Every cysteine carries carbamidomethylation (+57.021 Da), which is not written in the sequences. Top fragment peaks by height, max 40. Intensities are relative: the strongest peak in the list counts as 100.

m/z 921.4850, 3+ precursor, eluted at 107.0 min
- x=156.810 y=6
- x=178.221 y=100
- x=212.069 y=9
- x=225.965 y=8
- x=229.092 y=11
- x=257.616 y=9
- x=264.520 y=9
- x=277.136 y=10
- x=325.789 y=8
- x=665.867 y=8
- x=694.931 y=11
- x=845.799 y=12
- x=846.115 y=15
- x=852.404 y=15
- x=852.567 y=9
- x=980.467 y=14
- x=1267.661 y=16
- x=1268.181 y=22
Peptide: NNPPTIVHDK(+114.04)VLNLIQSWADAFR
How sure: 0.60
Ion assignments: 212.069 b2-17; 229.092 b2; 852.404 y7; 980.467 y8; 1267.661 y21^2

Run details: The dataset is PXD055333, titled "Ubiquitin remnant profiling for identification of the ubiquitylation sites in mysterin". Sample: Homo sapiens. Sample details: strain: HEK293T; material: cells; genotype: mysterin RING finger mutant (H4014N) overexpression; extract: K-ε-GG ubiquitin remnant peptide enrichment. Protease for the digest: trypsin. Acquired on Orbitrap Fusion Lumos with HCD.